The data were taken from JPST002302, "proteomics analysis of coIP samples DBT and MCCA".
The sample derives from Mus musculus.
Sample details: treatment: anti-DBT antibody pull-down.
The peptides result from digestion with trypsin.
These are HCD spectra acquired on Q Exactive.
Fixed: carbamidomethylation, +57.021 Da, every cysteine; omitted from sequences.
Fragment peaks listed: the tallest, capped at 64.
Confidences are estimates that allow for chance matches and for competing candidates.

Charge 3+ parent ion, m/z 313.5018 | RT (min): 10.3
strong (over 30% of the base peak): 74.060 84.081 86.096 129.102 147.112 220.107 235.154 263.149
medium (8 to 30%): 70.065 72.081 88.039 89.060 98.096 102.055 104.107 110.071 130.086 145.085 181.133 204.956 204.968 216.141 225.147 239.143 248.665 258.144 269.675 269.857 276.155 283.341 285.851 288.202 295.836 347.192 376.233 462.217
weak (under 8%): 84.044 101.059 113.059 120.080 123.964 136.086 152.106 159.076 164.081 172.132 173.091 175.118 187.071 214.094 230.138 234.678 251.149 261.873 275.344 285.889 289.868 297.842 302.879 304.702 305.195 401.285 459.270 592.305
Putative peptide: [Delta:H(2)C(2)]-VHLTDAEK
P(correct): 0.85
Modified residues: an acetaldehyde adduct on the N-terminus | Bond coverage: 6 of 7 | Stretches of unproven order: V1-H2
Annotation: 72.081 [imm V]; 74.060 [y1++]; 84.044 [imm E-H2O]; 84.081 [imm K-NH3]; 86.096 [imm L/I]; 88.039 [imm D]; 98.096 [a1]; 102.055 [imm E]; 110.071 [imm H]; 129.102 [y1-H2O]; 130.086 [y1-NH3]; 147.112 [y1]; 159.076 [int. DA-CO]; 187.071 [int. DA]; 230.138 [b4-H2O++]; 235.154 [a2]; 239.143 [b4++]; 251.149 [int. HL]; 258.144 [y2-H2O]; 263.149 [b2]; 276.155 [y2]; 347.192 [y3]; 376.233 [b3]; 459.270 [b4-H2O]; 462.217 [y4]; 592.305 [b5]